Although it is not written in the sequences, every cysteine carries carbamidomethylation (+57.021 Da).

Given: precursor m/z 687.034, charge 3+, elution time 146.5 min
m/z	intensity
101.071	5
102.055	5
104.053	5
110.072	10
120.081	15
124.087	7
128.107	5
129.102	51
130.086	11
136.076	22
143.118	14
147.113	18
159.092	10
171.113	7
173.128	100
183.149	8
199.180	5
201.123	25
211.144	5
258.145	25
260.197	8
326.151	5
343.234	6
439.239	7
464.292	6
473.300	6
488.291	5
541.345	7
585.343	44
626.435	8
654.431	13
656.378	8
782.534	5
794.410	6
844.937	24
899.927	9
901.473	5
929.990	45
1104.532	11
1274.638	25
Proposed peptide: LSGITEEERQFLAPPMLK
Certainty: firm
Alternatives: -
Modifications: none
Calculated monoisotopic mass: 2058.0820 Da
Matched intensity: 72%
Bond coverage: 9 of 17
From protein: SH3 and multiple ankyrin repeat domains protein 2 (SHANK2, Q9UPX8)
Protein positions: 856-873
Order not fixed by the main ion series: L1-S2, E6-L12, P15-M16
Fragment ions:
101.071	5	Imm-Q
102.055	5	Imm-E
104.053	5	Imm-M
110.072	10	?
120.081	15	Imm-F
124.087	7	?
128.107	5	?
129.102	51	y1-H2O
130.086	11	y1-NH3
136.076	22	?
143.118	14	internal GI-CO
147.113	18	y1
159.092	10	?
171.113	7	internal GI
173.128	100	a2
183.149	8	?
199.180	5	?
201.123	25	b2
211.144	5	?
258.145	25	b3
260.197	8	y2
326.151	5	internal PPM
343.234	6	?
439.239	7	internal PPML
464.292	6	?
473.300	6	?
488.291	5	y4
541.345	7	?
585.343	44	y5
626.435	8	?
654.431	13	?
656.378	8	y6
782.534	5	?
794.410	6	y13(2+)
844.937	24	y14(2+)
899.927	9	?
901.473	5	y15(2+)
929.990	45	y16(2+)
1104.532	11	?
1274.638	25	?

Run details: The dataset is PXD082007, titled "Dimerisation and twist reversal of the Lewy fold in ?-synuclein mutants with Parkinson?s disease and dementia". Taxonomy: Homo sapiens. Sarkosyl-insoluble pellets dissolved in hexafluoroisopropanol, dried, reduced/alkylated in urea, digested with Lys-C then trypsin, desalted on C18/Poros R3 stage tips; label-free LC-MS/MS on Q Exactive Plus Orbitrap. Enzymatic digestion was performed using trypsin. Fragmentation = HCD.